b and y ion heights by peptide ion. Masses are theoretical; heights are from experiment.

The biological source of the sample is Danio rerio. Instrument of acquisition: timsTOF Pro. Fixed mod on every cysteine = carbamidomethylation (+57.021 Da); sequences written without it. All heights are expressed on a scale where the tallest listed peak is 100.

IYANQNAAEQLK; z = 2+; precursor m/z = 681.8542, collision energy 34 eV
m/z:1249.617 | RelativeIntensity:26 | annotation:y11
m/z:1103.512 | RelativeIntensity:7 | annotation:b10
m/z:1086.554 | RelativeIntensity:37 | annotation:y10
m/z:1015.517 | RelativeIntensity:52 | annotation:y9
m/z:975.453 | RelativeIntensity:28 | annotation:b9
m/z:901.474 | RelativeIntensity:31 | annotation:y8
m/z:775.373 | RelativeIntensity:9 | annotation:b7
m/z:773.415 | RelativeIntensity:56 | annotation:y7
m/z:704.336 | RelativeIntensity:50 | annotation:b6
m/z:659.372 | RelativeIntensity:57 | annotation:y6
m/z:590.293 | RelativeIntensity:16 | annotation:b5
m/z:588.335 | RelativeIntensity:65 | annotation:y5
m/z:517.298 | RelativeIntensity:40 | annotation:y4
m/z:462.235 | RelativeIntensity:53 | annotation:b4
m/z:388.255 | RelativeIntensity:37 | annotation:y3
m/z:348.192 | RelativeIntensity:41 | annotation:b3
m/z:277.155 | RelativeIntensity:100 | annotation:b2
m/z:260.197 | RelativeIntensity:34 | annotation:y2

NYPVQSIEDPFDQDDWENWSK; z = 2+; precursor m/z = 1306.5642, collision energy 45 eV
m/z:1681.677 | RelativeIntensity:23 | annotation:y13
m/z:1648.713 | RelativeIntensity:32 | annotation:b14
m/z:1566.650 | RelativeIntensity:38 | annotation:y12
m/z:1322.528 | RelativeIntensity:51 | annotation:y10
m/z:1290.600 | RelativeIntensity:42 | annotation:b11
m/z:1207.501 | RelativeIntensity:33 | annotation:y9
m/z:1143.532 | RelativeIntensity:37 | annotation:b10
m/z:1079.443 | RelativeIntensity:35 | annotation:y8
m/z:1046.479 | RelativeIntensity:75 | annotation:b9
m/z:964.416 | RelativeIntensity:68 | annotation:y7
m/z:931.452 | RelativeIntensity:52 | annotation:b8
m/z:849.389 | RelativeIntensity:57 | annotation:y6
m/z:802.409 | RelativeIntensity:71 | annotation:b7
m/z:689.325 | RelativeIntensity:100 | annotation:b6
m/z:663.310 | RelativeIntensity:94 | annotation:y5
m/z:602.293 | RelativeIntensity:61 | annotation:b5
m/z:534.267 | RelativeIntensity:90 | annotation:y4
m/z:474.235 | RelativeIntensity:13 | annotation:b4
m/z:420.224 | RelativeIntensity:91 | annotation:y3
m/z:375.166 | RelativeIntensity:15 | annotation:b3
m/z:278.114 | RelativeIntensity:63 | annotation:b2
m/z:234.145 | RelativeIntensity:65 | annotation:y2

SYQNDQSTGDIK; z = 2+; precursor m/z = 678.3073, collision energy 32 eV
m/z:1105.512 | RelativeIntensity:24 | annotation:y10
m/z:977.453 | RelativeIntensity:56 | annotation:y9
m/z:924.369 | RelativeIntensity:24 | annotation:b8
m/z:863.411 | RelativeIntensity:64 | annotation:y8
m/z:748.384 | RelativeIntensity:73 | annotation:y7
m/z:736.290 | RelativeIntensity:33 | annotation:b6
m/z:620.325 | RelativeIntensity:76 | annotation:y6
m/z:608.231 | RelativeIntensity:20 | annotation:b5
m/z:533.293 | RelativeIntensity:100 | annotation:y5
m/z:493.204 | RelativeIntensity:20 | annotation:b4
m/z:432.245 | RelativeIntensity:24 | annotation:y4
m/z:260.197 | RelativeIntensity:87 | annotation:y2

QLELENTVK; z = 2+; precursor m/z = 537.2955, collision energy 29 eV
m/z:945.525 | RelativeIntensity:22 | annotation:y8
m/z:832.441 | RelativeIntensity:38 | annotation:y7
m/z:828.410 | RelativeIntensity:25 | annotation:b7
m/z:703.398 | RelativeIntensity:100 | annotation:y6
m/z:613.319 | RelativeIntensity:35 | annotation:b5
m/z:590.314 | RelativeIntensity:53 | annotation:y5
m/z:484.277 | RelativeIntensity:23 | annotation:b4
m/z:461.272 | RelativeIntensity:33 | annotation:y4
m/z:371.193 | RelativeIntensity:32 | annotation:b3
m/z:347.229 | RelativeIntensity:46 | annotation:y3

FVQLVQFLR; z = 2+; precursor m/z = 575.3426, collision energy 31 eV
m/z:1002.609 | RelativeIntensity:6 | annotation:y8
m/z:903.541 | RelativeIntensity:52 | annotation:y7
m/z:775.482 | RelativeIntensity:36 | annotation:y6
m/z:715.414 | RelativeIntensity:5 | annotation:b6
m/z:662.398 | RelativeIntensity:100 | annotation:y5
m/z:587.355 | RelativeIntensity:5 | annotation:b5
m/z:563.330 | RelativeIntensity:9 | annotation:y4
m/z:488.287 | RelativeIntensity:27 | annotation:b4
m/z:435.271 | RelativeIntensity:31 | annotation:y3
m/z:375.203 | RelativeIntensity:66 | annotation:b3
m/z:288.203 | RelativeIntensity:13 | annotation:y2
m/z:247.144 | RelativeIntensity:21 | annotation:b2

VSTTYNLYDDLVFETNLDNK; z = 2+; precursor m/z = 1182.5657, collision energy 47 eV
m/z:1585.738 | RelativeIntensity:35 | annotation:y13
m/z:1384.663 | RelativeIntensity:24 | annotation:b12
m/z:1307.648 | RelativeIntensity:44 | annotation:y11
m/z:1285.595 | RelativeIntensity:8 | annotation:b11
m/z:1079.537 | RelativeIntensity:31 | annotation:y9
m/z:1057.484 | RelativeIntensity:19 | annotation:b9
m/z:980.468 | RelativeIntensity:39 | annotation:y8
m/z:942.457 | RelativeIntensity:39 | annotation:b8
m/z:833.400 | RelativeIntensity:83 | annotation:y7
m/z:779.393 | RelativeIntensity:54 | annotation:b7
m/z:704.357 | RelativeIntensity:8 | annotation:y6
m/z:666.309 | RelativeIntensity:8 | annotation:b6
m/z:603.310 | RelativeIntensity:39 | annotation:y5
m/z:552.266 | RelativeIntensity:25 | annotation:b5
m/z:489.267 | RelativeIntensity:100 | annotation:y4
m/z:389.203 | RelativeIntensity:30 | annotation:b4
m/z:376.183 | RelativeIntensity:37 | annotation:y3
m/z:261.156 | RelativeIntensity:58 | annotation:y2

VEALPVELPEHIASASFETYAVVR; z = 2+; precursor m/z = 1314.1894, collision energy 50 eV
m/z:1413.737 | RelativeIntensity:23 | annotation:y13
m/z:1398.763 | RelativeIntensity:10 | annotation:b13
m/z:1327.726 | RelativeIntensity:10 | annotation:b12
m/z:1300.653 | RelativeIntensity:11 | annotation:y12
m/z:1229.616 | RelativeIntensity:60 | annotation:y11
m/z:1214.642 | RelativeIntensity:11 | annotation:b11
m/z:1142.584 | RelativeIntensity:33 | annotation:y10
m/z:1077.583 | RelativeIntensity:16 | annotation:b10
m/z:1071.547 | RelativeIntensity:26 | annotation:y9
m/z:948.540 | RelativeIntensity:26 | annotation:b9
m/z:851.487 | RelativeIntensity:73 | annotation:b8
m/z:738.403 | RelativeIntensity:36 | annotation:b7
m/z:708.404 | RelativeIntensity:11 | annotation:y6
m/z:609.361 | RelativeIntensity:11 | annotation:b6
m/z:607.356 | RelativeIntensity:27 | annotation:y5
m/z:510.292 | RelativeIntensity:34 | annotation:b5
m/z:444.293 | RelativeIntensity:10 | annotation:y4
m/z:413.239 | RelativeIntensity:82 | annotation:b4
m/z:373.256 | RelativeIntensity:36 | annotation:y3
m/z:300.155 | RelativeIntensity:100 | annotation:b3
m/z:274.187 | RelativeIntensity:54 | annotation:y2
m/z:229.118 | RelativeIntensity:56 | annotation:b2

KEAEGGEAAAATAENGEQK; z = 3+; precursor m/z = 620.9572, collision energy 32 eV
m/z:1160.554 | RelativeIntensity:7 | annotation:y12
m/z:1089.517 | RelativeIntensity:8 | annotation:y11
m/z:1086.506 | RelativeIntensity:3 | annotation:b12
m/z:1018.480 | RelativeIntensity:29 | annotation:y10
m/z:985.458 | RelativeIntensity:17 | annotation:b11
m/z:947.443 | RelativeIntensity:33 | annotation:y9
m/z:914.421 | RelativeIntensity:29 | annotation:b10
m/z:876.406 | RelativeIntensity:82 | annotation:y8
m/z:843.384 | RelativeIntensity:75 | annotation:b9
m/z:775.358 | RelativeIntensity:100 | annotation:y7
m/z:772.347 | RelativeIntensity:79 | annotation:b8
m/z:729.329 | RelativeIntensity:9 | annotation:b16++
m/z:704.321 | RelativeIntensity:74 | annotation:y6
m/z:702.323 | RelativeIntensity:3 | annotation:y15++
m/z:701.310 | RelativeIntensity:75 | annotation:b7
m/z:575.278 | RelativeIntensity:44 | annotation:y5
m/z:572.267 | RelativeIntensity:36 | annotation:b6
m/z:545.262 | RelativeIntensity:10 | annotation:y11++
m/z:543.757 | RelativeIntensity:39 | annotation:b12++
m/z:515.246 | RelativeIntensity:24 | annotation:b5
m/z:493.233 | RelativeIntensity:13 | annotation:b11++
m/z:474.225 | RelativeIntensity:8 | annotation:y9++
m/z:461.235 | RelativeIntensity:29 | annotation:y4
m/z:458.225 | RelativeIntensity:19 | annotation:b4
m/z:457.714 | RelativeIntensity:36 | annotation:b10++
m/z:438.707 | RelativeIntensity:13 | annotation:y8++
m/z:422.196 | RelativeIntensity:56 | annotation:b9++
m/z:404.214 | RelativeIntensity:19 | annotation:y3
m/z:388.183 | RelativeIntensity:31 | annotation:y7++
m/z:386.677 | RelativeIntensity:15 | annotation:b8++
m/z:351.159 | RelativeIntensity:11 | annotation:b7++
m/z:329.182 | RelativeIntensity:19 | annotation:b3
m/z:275.171 | RelativeIntensity:9 | annotation:y2
m/z:258.145 | RelativeIntensity:8 | annotation:b2

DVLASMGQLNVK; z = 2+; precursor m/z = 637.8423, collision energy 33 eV
m/z:1060.582 | RelativeIntensity:28 | annotation:y10
m/z:947.498 | RelativeIntensity:37 | annotation:y9
m/z:915.460 | RelativeIntensity:19 | annotation:b9
m/z:876.461 | RelativeIntensity:77 | annotation:y8
m/z:789.429 | RelativeIntensity:25 | annotation:y7
m/z:658.388 | RelativeIntensity:7 | annotation:y6
m/z:601.367 | RelativeIntensity:37 | annotation:y5
m/z:486.256 | RelativeIntensity:24 | annotation:b5
m/z:473.308 | RelativeIntensity:100 | annotation:y4
m/z:399.224 | RelativeIntensity:53 | annotation:b4
m/z:360.224 | RelativeIntensity:53 | annotation:y3
m/z:328.187 | RelativeIntensity:78 | annotation:b3
m/z:246.181 | RelativeIntensity:50 | annotation:y2
m/z:215.103 | RelativeIntensity:17 | annotation:b2

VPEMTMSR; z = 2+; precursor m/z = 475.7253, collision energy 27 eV
m/z:851.375 | RelativeIntensity:36 | annotation:y7
m/z:754.322 | RelativeIntensity:78 | annotation:y6
m/z:625.280 | RelativeIntensity:100 | annotation:y5
m/z:494.239 | RelativeIntensity:29 | annotation:y4
m/z:457.212 | RelativeIntensity:3 | annotation:b4
m/z:393.191 | RelativeIntensity:34 | annotation:y3
m/z:262.151 | RelativeIntensity:17 | annotation:y2

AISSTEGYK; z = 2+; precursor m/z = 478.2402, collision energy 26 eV
m/z:771.352 | RelativeIntensity:100 | annotation:y7
m/z:684.320 | RelativeIntensity:30 | annotation:y6
m/z:597.288 | RelativeIntensity:9 | annotation:y5
m/z:496.240 | RelativeIntensity:17 | annotation:y4
m/z:367.198 | RelativeIntensity:62 | annotation:y3
m/z:310.176 | RelativeIntensity:41 | annotation:y2

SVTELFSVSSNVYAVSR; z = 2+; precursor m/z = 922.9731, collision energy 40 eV
m/z:1315.664 | RelativeIntensity:18 | annotation:y12
m/z:1250.626 | RelativeIntensity:4 | annotation:b12
m/z:1168.596 | RelativeIntensity:5 | annotation:y11
m/z:1081.564 | RelativeIntensity:19 | annotation:y10
m/z:982.495 | RelativeIntensity:41 | annotation:y9
m/z:950.483 | RelativeIntensity:17 | annotation:b9
m/z:895.463 | RelativeIntensity:24 | annotation:y8
m/z:863.451 | RelativeIntensity:20 | annotation:b8
m/z:808.431 | RelativeIntensity:14 | annotation:y7
m/z:764.383 | RelativeIntensity:12 | annotation:b7
m/z:694.388 | RelativeIntensity:27 | annotation:y6
m/z:677.350 | RelativeIntensity:26 | annotation:b6
m/z:595.320 | RelativeIntensity:35 | annotation:y5
m/z:530.282 | RelativeIntensity:100 | annotation:b5
m/z:432.257 | RelativeIntensity:55 | annotation:y4
m/z:417.198 | RelativeIntensity:46 | annotation:b4
m/z:361.219 | RelativeIntensity:36 | annotation:y3
m/z:288.155 | RelativeIntensity:54 | annotation:b3
m/z:262.151 | RelativeIntensity:29 | annotation:y2

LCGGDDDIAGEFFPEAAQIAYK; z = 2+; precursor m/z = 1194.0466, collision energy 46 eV
m/z:1250.499 | RelativeIntensity:16 | annotation:b12
m/z:1137.594 | RelativeIntensity:13 | annotation:y10
m/z:990.525 | RelativeIntensity:75 | annotation:y9
m/z:917.367 | RelativeIntensity:31 | annotation:b9
m/z:846.330 | RelativeIntensity:61 | annotation:b8
m/z:494.297 | RelativeIntensity:100 | annotation:y4
m/z:381.213 | RelativeIntensity:96 | annotation:y3

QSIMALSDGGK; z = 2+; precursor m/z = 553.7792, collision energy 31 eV
m/z:978.492 | RelativeIntensity:10 | annotation:y10
m/z:960.445 | RelativeIntensity:10 | annotation:b10
m/z:891.460 | RelativeIntensity:68 | annotation:y9
m/z:778.376 | RelativeIntensity:10 | annotation:y8
m/z:647.336 | RelativeIntensity:11 | annotation:y7
m/z:576.299 | RelativeIntensity:44 | annotation:y6
m/z:463.215 | RelativeIntensity:100 | annotation:y5
m/z:460.222 | RelativeIntensity:21 | annotation:b4
m/z:376.183 | RelativeIntensity:64 | annotation:y4
m/z:329.182 | RelativeIntensity:32 | annotation:b3
m/z:261.156 | RelativeIntensity:44 | annotation:y3